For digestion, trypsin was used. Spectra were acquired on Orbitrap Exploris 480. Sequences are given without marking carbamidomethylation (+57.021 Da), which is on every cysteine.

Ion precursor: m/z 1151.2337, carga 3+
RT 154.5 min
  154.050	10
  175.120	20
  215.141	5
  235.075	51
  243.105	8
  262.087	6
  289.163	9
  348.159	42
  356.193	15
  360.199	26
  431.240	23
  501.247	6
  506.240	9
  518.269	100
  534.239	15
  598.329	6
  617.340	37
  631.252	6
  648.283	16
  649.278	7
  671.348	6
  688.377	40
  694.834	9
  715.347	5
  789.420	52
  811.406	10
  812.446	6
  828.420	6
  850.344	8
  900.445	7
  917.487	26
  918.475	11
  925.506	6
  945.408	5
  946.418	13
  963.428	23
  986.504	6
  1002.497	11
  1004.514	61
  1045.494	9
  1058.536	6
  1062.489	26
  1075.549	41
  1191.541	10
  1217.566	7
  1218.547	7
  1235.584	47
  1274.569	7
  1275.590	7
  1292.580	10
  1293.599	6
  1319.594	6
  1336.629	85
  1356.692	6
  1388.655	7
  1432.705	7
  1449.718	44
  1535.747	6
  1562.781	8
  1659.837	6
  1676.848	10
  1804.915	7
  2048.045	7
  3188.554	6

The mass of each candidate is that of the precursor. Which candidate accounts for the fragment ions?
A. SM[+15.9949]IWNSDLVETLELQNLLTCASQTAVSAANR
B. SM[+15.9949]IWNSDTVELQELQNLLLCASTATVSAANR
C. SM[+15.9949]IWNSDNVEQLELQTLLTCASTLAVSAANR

It's A: SM[+15.9949]IWNSDLVETLELQNLLTCASQTAVSAANR.

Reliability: 99%
Labelled peaks: 175.120 = y1 | 289.163 = y2 | 360.199 = y3 | 431.240 = y4 | 518.269 = y5 | 617.340 = y6 | 688.377 = y7 | 789.420 = y8 | 917.487 = y9 | 1004.514 = y10 | 1075.549 = y11 | 1235.584 = y12 | 1336.629 = y13 | 1449.718 = y14 | 1562.781 = y15 | 1676.848 = y16 | 1804.915 = y17 | 235.075 = b2 | 348.159 = b3 | 534.239 = b4 | 648.283 = b5 | 850.344 = b7 | 963.428 = b8 | 1062.489 = b9 | 1191.541 = b10 | 1292.580 = b11 | 501.247 = y5-NH3 | 671.348 = y7-NH3 | 900.445 = y9-NH3 | 986.504 = y10-H2O | 1058.536 = y11-NH3 | 1217.566 = y12-H2O | 1218.547 = y12-NH3 | 1319.594 = y13-NH3 | 1432.705 = y14-NH3 | 1659.837 = y16-NH3 | 631.252 = b5-NH3 | 945.408 = b8-H2O | 1274.569 = b11-H2O | 1388.655 = b12-NH3 | 215.141 = int(TL) | 262.087 = int(TC) | 356.193 = int(LQN)